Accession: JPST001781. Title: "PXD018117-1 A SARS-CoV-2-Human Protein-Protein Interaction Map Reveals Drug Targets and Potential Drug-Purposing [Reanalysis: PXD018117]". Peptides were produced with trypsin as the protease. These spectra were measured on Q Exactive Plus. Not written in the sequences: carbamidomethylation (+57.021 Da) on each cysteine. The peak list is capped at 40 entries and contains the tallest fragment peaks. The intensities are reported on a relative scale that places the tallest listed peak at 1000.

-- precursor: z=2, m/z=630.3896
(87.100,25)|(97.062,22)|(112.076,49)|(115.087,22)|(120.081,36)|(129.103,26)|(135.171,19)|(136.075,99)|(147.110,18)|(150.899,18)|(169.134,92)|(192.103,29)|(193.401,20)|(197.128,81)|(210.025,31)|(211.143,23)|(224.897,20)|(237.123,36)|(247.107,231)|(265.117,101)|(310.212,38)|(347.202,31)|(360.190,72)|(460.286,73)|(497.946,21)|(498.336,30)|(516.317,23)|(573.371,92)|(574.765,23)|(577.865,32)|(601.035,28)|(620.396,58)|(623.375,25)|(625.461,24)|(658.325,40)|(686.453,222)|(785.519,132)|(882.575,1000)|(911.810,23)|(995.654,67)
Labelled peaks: y3 347.202, y4 460.286, y5 573.371, y6 686.453, y7 785.519, y8 882.575, y9 995.654, y9^2+ 498.336, b2 265.117, b2-H2O 247.107, b3-H2O 360.190, a2 237.123, internal PV-CO 169.134, internal PV 197.128, internal LP 211.143, internal LPV 310.212, imm(Y) 136.075
Call: YTLPVLILTAR
Match probability: 0.99
Runners-up: nothing close
PTMs: none | Elemental formula: C60H102N14O15 | Error: -0.2 ppm | Matched intensity: 79% | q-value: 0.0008 | Neutral mass: 1258.765 Da | Order taken from the database: Y1-T2, T9-R11